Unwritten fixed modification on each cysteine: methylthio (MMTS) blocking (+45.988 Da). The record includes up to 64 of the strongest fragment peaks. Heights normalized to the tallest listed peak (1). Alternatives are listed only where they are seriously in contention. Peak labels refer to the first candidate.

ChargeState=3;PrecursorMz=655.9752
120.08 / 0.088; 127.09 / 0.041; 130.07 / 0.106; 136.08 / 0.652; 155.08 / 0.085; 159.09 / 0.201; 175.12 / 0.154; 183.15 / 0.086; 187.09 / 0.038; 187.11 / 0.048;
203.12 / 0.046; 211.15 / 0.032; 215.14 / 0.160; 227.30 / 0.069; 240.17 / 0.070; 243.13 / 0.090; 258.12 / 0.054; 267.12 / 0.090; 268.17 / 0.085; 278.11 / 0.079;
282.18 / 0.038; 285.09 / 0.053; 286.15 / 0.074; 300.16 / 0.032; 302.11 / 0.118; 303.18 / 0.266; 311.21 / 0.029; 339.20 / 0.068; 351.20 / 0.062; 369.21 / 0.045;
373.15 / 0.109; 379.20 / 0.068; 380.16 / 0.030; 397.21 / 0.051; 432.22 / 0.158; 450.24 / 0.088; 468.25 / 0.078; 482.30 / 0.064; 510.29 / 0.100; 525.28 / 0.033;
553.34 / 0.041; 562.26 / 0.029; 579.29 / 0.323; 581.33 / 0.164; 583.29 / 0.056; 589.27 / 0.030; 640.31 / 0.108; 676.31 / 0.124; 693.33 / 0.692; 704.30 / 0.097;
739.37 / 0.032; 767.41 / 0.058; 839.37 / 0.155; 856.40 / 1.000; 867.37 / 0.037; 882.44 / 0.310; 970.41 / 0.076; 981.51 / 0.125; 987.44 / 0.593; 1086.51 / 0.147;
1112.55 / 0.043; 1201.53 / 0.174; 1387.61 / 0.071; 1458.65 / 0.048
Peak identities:
- immonium F, 120.08
- GP-CO internal, 127.09
- immonium Y, 136.08
- GP internal, 155.08
- immonium W, 159.09
- y(1), 175.12
- PI-CO internal, 183.15
- PI internal, 211.15
- a(2), 215.14
- b(2), 243.13
- GPI internal, 268.17
- YN internal, 278.11
- PIA internal, 282.18
- y(2)-NH3, 286.15
- b(3), 300.16
- y(2), 303.18
- GPIA internal, 339.20
- a(4), 369.21
- b(4)-H2O, 379.20
- b(4), 397.21
- y(3), 432.22
- a(5), 482.30
- b(5), 510.29
- a(6), 553.34
- y(4)-NH3, 562.26
- y(4), 579.29
- b(6), 581.33
- y(5)-NH3, 676.31
- y(5), 693.33
- y(6)-NH3, 839.37
- y(6), 856.40
- y(7)-NH3, 970.41
- y(7), 987.44
- y(8), 1086.51
ID: LEGPIAW[+15.9949]D[-18.0106]VMYNFEQR [90%]
Calculated monoisotopic mass: 1964.9091 Da
Precursor mass error: -2.7 ppm
Backbone bonds with an ion: 13 of 15

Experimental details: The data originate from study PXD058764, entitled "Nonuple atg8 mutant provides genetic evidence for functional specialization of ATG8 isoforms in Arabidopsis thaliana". The sample material stems from Arabidopsis thaliana. Digestion was done with trypsin. Instrument: Orbitrap Exploris 480; fragmentation: HCD.